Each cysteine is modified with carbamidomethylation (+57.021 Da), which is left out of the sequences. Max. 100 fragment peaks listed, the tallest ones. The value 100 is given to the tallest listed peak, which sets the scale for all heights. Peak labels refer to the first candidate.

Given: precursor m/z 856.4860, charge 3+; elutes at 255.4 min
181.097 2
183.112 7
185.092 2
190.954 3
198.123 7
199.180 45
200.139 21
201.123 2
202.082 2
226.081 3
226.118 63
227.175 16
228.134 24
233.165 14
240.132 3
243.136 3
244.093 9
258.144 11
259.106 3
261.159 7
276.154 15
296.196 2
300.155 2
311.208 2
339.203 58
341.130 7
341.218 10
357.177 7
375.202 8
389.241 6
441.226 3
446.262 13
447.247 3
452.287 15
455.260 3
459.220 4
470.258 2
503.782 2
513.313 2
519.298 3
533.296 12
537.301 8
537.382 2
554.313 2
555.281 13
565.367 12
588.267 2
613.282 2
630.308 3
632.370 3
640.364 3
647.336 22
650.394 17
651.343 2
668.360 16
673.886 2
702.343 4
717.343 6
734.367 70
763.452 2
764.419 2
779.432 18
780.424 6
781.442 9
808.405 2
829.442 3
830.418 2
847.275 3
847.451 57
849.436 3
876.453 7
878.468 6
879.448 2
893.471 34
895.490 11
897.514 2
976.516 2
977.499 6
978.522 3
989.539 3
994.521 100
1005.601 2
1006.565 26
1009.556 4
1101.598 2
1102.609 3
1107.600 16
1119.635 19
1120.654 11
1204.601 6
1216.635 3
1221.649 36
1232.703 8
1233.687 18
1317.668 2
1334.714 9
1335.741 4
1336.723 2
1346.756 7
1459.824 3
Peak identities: 276.154 -> y_2 +EK; 389.241 -> y_3 +I; 446.262 -> y_4 +G; 533.296 -> y_5 +S; 647.336 -> y_6 +N; 734.367 -> y_7 +S; 847.451 -> y_8 +I; 994.521 -> y_9 +F; 1107.600 -> y_10 +I; 554.313 -> y_10^2; 1221.649 -> y_11 +N; 1334.714 -> y_12 +L; 781.442 -> y_14^2 +NL; 227.175 -> b_2 +LI; 452.287 -> b_4 +PQ; 565.367 -> b_5 +L; 1005.601 -> b_9; 1119.635 -> b_10 +N; 1232.703 -> b_11 +L; 1459.824 -> b_13 +LN; 258.144 -> y_2-H2O; 630.308 -> y_6-NH3; 717.343 -> y_7-NH3; 829.442 -> y_8-H2O; 830.418 -> y_8-NH3; 976.516 -> y_9-H2O; 977.499 -> y_9-NH3; 1204.601 -> y_11-NH3; 1102.609 -> b_10-NH3; 199.180 -> a_2; 183.112 -> int IS-H2O; 198.123 -> int PQ-CO; 200.139 -> int NL-CO; 201.123 -> int IS; 202.082 -> int SN; 226.081 -> int EN-H2O; 226.118 -> int PQ; 228.134 -> int NL; 233.165 -> int IF-CO; 244.093 -> int EN; 261.159 -> int IF; 300.155 -> int GIE; 339.203 -> int IPQ; 341.218 -> int NLL; 357.177 -> int LEN; 375.202 -> int NIF; 455.260 -> int NLLN; 470.258 -> int LENL; 537.301 -> int PQLPT; 555.281 -> int PTLEN; 668.360 -> int PTLENL
Possible peptides:
1. LIPQLPTLENLLNIFISNSGIEK via the M+1 peak | 80%
2. LIPQLPTLEN(+0.98)LLNIFISNSGIEK | 10%
A deamidated peptide is hard to tell from a heavier isotope of the unmodified one.

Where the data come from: Material from Homo sapiens was analysed. Experimental condition: material: cell line; strain: OVKATE. The protein sample was treated with trypsin for digestion. Fragmentation = HCD.